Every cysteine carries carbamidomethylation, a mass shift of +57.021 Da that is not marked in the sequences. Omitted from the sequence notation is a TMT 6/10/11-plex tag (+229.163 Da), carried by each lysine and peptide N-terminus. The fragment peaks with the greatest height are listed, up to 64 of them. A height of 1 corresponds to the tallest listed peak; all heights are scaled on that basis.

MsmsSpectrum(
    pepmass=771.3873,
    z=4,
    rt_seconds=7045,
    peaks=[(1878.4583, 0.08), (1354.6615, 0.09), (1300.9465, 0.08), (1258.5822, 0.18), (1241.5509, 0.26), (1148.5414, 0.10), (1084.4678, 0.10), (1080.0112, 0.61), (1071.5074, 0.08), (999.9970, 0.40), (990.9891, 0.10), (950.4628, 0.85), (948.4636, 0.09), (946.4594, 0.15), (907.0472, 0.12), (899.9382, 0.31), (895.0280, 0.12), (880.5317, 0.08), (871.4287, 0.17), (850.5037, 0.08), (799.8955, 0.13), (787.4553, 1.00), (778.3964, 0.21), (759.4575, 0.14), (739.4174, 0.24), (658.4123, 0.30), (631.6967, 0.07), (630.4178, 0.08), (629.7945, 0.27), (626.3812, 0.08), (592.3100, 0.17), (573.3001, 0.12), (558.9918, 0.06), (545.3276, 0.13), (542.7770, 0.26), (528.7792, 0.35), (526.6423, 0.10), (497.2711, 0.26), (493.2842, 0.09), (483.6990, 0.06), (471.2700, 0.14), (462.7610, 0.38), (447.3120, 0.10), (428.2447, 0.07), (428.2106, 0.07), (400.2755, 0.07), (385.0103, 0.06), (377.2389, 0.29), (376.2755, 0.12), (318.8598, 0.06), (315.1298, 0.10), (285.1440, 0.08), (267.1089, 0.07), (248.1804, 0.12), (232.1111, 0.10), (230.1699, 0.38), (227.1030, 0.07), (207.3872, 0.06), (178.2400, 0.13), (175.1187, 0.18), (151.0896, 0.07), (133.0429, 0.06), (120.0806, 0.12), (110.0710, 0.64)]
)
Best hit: FPALEHCVTGGEALLPEEQEEWRR [0.99]
Modifications: only the fixed ones
Formula: C133[13C]4H209N36[15N]O42S
Mass error: +0.6 ppm
Share of listed intensity explained: 69%
Cleavages seen: 13 of 23
Order not fixed by the main ion series: P2-A3, G11-E12, P16-R23
Ions assigned: Imm-H at 110.0710, Imm-F at 120.0806, Imm-C(cam) at 133.0429, y1 at 175.1187, internal PE at 227.1030, intact tag at 230.1699, internal EH at 267.1089, internal GGEA at 315.1298, b1 at 377.2389, b6++ at 462.7610, b7++ at 542.7770, b3 at 545.3276, b8++ at 592.3100, y9++ at 629.7945, a4 at 630.4178, b4 at 658.4123, a5 at 759.4575, y12++ at 778.3964, b5 at 787.4553, b13++ at 799.8955, y14++ at 871.4287, y15++ at 899.9382, y16++ at 950.4628, y17-H2O++ at 990.9891, y17++ at 999.9970, y18-NH3++ at 1071.5074, y18++ at 1080.0112, y19++ at 1148.5414, y9-NH3 at 1241.5509, y9 at 1258.5822

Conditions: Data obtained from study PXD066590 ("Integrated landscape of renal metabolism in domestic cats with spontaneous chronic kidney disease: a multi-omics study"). Organism: Felis catus. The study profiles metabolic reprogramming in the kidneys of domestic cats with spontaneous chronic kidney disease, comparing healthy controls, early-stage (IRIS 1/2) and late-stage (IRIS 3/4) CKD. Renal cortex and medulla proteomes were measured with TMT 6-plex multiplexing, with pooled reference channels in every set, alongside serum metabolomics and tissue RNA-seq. Sample details: material: kidney medulla. Peptides were generated by digestion with trypsin. Instrument: Orbitrap Fusion Lumos.